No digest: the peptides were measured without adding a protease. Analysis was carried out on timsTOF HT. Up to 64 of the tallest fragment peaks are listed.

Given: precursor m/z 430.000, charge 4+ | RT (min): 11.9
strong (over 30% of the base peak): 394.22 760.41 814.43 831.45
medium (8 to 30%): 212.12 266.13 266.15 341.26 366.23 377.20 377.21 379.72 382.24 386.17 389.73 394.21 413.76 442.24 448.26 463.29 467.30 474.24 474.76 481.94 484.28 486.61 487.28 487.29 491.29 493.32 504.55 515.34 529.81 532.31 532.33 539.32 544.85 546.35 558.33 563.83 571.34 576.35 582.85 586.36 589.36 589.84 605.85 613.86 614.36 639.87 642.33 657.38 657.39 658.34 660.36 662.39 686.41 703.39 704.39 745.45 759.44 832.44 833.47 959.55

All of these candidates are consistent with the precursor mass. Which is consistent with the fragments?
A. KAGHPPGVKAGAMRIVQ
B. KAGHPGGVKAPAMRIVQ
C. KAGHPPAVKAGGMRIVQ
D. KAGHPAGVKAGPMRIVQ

Result: C, KAGHPPAVKAGGMRIVQ. The b and y ion matches total 7 for A, 7 for B, 12 for C and 6 for D.

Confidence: high, 99%
Ion assignments: 515.34 y(4) | 703.39 y(6) | 760.41 y(7) | 831.45 y(8) | 959.55 y(9) | 529.81 y(10)++ | 613.86 y(12)++ | 662.39 y(13)++ | 759.44 y(15)++ | 394.22 b(4) | 379.72 b(8)++ | 491.29 b(15)+++ | 814.43 y(8)-NH3 | 377.20 b(4)-NH3 | 474.24 b(5)-NH3 | 642.33 b(7)-NH3 | 366.23 a(4) | 266.13 AGH internal | 266.15 PPA internal | 467.30 PAVKA internal | 493.32 PPAVK internal | 614.36 y(12)++ 13C